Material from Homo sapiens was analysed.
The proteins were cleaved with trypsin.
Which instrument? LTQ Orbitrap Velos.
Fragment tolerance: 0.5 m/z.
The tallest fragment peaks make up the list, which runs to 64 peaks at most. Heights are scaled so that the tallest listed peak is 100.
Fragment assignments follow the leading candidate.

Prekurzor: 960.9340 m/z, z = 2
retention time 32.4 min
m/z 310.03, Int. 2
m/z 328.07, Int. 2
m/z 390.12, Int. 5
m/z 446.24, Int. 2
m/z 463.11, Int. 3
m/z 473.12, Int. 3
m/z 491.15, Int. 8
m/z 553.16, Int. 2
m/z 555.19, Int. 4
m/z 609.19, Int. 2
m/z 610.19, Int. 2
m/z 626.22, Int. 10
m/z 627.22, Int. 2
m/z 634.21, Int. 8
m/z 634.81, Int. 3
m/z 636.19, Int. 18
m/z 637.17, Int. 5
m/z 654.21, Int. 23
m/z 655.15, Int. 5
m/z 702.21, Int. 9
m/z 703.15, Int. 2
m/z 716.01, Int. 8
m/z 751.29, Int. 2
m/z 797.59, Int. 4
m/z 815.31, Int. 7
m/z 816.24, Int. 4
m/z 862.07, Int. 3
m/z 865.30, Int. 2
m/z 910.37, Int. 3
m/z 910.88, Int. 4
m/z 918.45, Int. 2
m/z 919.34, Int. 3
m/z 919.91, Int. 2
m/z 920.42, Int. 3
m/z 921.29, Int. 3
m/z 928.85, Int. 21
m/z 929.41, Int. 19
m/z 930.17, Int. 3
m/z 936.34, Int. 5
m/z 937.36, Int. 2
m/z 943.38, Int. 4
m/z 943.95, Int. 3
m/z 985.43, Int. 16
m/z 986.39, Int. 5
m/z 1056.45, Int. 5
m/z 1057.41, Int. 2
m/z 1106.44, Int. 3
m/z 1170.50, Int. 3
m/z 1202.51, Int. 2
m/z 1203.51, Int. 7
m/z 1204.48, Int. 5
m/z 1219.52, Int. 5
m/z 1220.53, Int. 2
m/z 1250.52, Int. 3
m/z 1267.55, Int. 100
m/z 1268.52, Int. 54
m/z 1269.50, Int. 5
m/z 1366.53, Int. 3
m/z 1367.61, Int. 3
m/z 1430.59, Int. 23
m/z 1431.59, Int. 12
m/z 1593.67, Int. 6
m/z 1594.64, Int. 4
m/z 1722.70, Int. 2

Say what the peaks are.
y(4) = 555.19; y(5) = 702.21; y(6) = 815.31; y(8) = 985.43; y(9) = 1056.45; y(10) = 1170.50; y(11) = 1267.55; y(11)^2+ = 634.21; y(12) = 1430.59; y(12)^2+ = 716.01; y(13) = 1593.67; y(14) = 1722.70; y(14)^2+ = 862.07; b(3) = 328.07; b(4) = 491.15; b(5) = 654.21; b(6) = 751.29; b(7) = 865.30; b(8) = 936.34; b(10) = 1106.44; b(11) = 1219.52; b(12) = 1366.53; y(11)-17 = 1250.52; b(3)-18 = 310.03; b(4)-18 = 473.12; b(5)-18 = 636.19; b(8)-18 = 918.45; b(8)-17 = 919.34; b(11)-17 = 1202.51; a(4) = 463.11; a(5) = 626.22; b(5) M+1 = 655.15; y(5) M+1 = 703.15; y(6) M+1 = 816.24; b(8) M+1 = 937.36; y(8) M+1 = 986.39; y(9) M+1 = 1057.41; b(11) M+1 = 1220.53; y(11) M+1 = 1268.52; b(12) M+1 = 1367.61; y(12) M+1 = 1431.59; y(13) M+1 = 1594.64

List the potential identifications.
TPEYYPNAGLIM[+15.9949]NYCR (99%)